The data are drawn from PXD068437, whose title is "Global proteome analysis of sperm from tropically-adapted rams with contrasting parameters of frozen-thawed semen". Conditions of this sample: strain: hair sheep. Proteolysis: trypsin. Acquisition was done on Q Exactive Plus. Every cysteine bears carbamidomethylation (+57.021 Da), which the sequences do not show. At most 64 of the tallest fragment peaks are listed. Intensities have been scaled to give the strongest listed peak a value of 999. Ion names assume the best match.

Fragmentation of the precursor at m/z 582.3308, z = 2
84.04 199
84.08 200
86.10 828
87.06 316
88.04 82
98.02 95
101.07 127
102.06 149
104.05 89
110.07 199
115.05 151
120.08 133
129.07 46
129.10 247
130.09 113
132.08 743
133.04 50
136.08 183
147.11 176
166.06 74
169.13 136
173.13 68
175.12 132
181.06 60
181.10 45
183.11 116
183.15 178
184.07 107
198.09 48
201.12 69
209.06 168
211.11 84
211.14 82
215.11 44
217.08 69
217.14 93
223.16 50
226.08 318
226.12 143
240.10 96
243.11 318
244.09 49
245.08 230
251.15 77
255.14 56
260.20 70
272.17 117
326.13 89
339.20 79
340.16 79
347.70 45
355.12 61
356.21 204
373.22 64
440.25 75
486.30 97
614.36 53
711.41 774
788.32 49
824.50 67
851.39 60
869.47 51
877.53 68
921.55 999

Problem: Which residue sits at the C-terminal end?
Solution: Arginine, i.e. R.

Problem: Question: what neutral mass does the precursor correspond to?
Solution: Taking the proton mass 1.00728 off the m/z and then multiplying by 2 gives 1162.647 Da.

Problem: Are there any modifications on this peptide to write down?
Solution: None.

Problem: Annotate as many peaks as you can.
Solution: 175.12 y1, 272.17 y2, 373.22 y3, 486.30 y4, 614.36 y5, 711.41 y6, 356.21 y6^2, 824.50 y7, 921.55 y8, 243.11 b2, 340.16 b3, 255.14 y2-NH3, 347.70 y6-NH3^2, 226.08 b2-NH3, 87.06 a1, 215.11 a2, 183.15 internal PL-CO, 211.14 internal PL, 226.12 internal QP, 339.20 internal QPL, 440.25 internal PQIT, 84.04 Q-NH3 immonium, 86.10 L/I immonium, 101.07 Q immonium

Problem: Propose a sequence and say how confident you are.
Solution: NQPLPQITPR [very high, 99%]

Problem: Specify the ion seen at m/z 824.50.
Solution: That's y7 at m/z 824.50, in other words the last 7 residues (LPQITPR), charge 1+.

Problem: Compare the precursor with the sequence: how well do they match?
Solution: With a calculated m/z of 582.3302, the error comes to +1.0 ppm.

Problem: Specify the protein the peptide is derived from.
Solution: Myogenesis regulating glycosidase (MYORG, A0AC11B5G8), residues 176 to 185.